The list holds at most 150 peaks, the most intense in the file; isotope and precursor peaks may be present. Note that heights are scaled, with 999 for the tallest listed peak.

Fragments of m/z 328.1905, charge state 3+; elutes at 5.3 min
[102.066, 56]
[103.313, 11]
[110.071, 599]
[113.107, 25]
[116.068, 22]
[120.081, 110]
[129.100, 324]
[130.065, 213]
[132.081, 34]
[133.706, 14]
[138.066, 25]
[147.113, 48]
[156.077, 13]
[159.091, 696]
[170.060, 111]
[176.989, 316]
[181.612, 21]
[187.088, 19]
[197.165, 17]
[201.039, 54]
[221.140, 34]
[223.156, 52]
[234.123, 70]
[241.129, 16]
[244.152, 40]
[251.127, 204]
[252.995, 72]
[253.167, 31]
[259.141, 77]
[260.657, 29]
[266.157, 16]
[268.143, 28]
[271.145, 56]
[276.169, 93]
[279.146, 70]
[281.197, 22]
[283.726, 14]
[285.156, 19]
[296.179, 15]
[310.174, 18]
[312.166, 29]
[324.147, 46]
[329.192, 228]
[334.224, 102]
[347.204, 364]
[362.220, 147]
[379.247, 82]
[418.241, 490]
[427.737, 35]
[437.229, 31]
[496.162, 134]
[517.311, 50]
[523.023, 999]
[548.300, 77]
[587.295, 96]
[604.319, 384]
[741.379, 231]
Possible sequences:
  KIHWAATR (prob. 0.99)
Precursor error: -1.2 ppm | Explained intensity: 51% | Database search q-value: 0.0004
Identified fragments:
110.071,Imm-H
159.091,Imm-W
181.612,b(3)-NH3 2+
259.141,y(2)-NH3
276.169,y(2)
310.174,b(5)-NH3 2+
324.147,internal HW
329.192,y(3)-H2O
347.204,y(3)
362.220,b(3)-NH3
379.247,b(3)
418.241,y(4)
427.737,y(7) 2+
437.229,internal IHW
548.300,b(4)-NH3
587.295,y(5)-NH3
604.319,y(5)
741.379,y(6)

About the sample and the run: Proteolysis was carried out with trypsin.